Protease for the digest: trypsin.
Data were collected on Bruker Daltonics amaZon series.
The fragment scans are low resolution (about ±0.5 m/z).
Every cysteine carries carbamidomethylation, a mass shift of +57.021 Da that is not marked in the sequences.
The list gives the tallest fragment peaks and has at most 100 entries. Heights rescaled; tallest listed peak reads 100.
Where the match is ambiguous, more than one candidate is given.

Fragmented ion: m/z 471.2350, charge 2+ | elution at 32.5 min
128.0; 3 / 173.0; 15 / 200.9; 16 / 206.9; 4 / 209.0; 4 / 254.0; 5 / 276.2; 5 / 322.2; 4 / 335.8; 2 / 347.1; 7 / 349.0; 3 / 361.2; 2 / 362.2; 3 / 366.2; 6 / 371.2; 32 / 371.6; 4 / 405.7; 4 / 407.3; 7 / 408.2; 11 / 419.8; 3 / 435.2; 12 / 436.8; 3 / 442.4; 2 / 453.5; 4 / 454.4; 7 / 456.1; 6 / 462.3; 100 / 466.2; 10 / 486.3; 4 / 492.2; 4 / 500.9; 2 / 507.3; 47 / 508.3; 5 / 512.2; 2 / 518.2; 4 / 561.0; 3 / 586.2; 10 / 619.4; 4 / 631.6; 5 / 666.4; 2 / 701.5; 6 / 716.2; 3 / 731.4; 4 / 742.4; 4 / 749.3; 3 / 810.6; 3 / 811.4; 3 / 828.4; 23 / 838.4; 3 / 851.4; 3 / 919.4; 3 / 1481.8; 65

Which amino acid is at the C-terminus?
The residue is arginine (R).

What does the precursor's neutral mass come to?
The calculation (m/z − 1.00728) × 2 returns 940.455 Da.

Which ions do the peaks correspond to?
276.2,y2+
347.1,y3+
507.3,y4+
335.8,y5++
371.2,y6++
828.4,y7+
200.9,b2+
435.2,b4+
666.4,b6+
749.3,b7-H2O+
173.0,a2+
407.3,a4+
462.3,parent-H2O++
508.3,y4+ isotope

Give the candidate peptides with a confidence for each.
LSAYCATR 0.99

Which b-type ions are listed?
b2, b4 and b6.